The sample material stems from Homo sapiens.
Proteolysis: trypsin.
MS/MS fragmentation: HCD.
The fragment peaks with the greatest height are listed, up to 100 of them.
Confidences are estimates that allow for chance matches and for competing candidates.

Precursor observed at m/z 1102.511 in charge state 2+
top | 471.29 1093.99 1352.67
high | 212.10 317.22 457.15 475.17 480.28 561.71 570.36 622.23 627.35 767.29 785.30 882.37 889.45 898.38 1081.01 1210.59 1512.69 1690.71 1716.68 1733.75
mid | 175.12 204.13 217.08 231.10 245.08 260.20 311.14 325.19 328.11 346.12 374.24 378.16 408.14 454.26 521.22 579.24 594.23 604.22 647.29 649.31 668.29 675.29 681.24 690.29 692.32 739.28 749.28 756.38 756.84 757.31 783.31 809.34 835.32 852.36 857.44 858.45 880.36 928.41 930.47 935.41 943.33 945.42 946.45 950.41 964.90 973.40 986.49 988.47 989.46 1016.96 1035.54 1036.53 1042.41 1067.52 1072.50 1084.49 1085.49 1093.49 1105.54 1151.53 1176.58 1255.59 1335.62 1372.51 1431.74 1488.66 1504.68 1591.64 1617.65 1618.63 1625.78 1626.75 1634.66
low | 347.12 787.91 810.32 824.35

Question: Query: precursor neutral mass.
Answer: 2203.007 Da, found by subtracting 1.00728 from the m/z and multiplying the difference by 2.

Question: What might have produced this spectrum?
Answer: [Carbamyl]-KYEDIC[Carbamidomethyl]PSTHNMDVPNIK, secure, 99%

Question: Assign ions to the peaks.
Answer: 471.29 = y(4), 1093.99 = precursor-NH3(2+), 1352.67 = y(12), 570.36 = y(5), 1512.69 = y(13), 1733.75 = b(14), 1716.68 = b(14)-NH3, 212.10 = int(PN), 835.32 = b(6)-NH3, 579.24 = b(4), 1617.65 = b(13)-NH3, 1067.52 = y(9), 1016.96 = y(17)(2+), 325.19 = int(PNI), 852.36 = b(6), 1634.66 = b(13), 1625.78 = y(14), 930.47 = y(8), 245.08 = int(ED), 260.20 = y(2), 1335.62 = y(12)-NH3, 408.14 = int(YED), 756.84 = y(13)(2+), 217.08 = int(ED-CO), 935.41 = y(16)(2+), 675.29 = b(5)-NH3, 454.26 = y(4)-NH3, 1255.59 = y(11), 1093.49 = precursor-H2O(2+), 692.32 = b(5), 521.22 = int(YEDI), 374.24 = y(3)

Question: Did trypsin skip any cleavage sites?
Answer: Missed cleavages: 1; C-terminal to K1.

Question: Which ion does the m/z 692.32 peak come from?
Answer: That's b(5) at m/z 692.32, in other words the first 5 residues (KYEDI), charge 1+.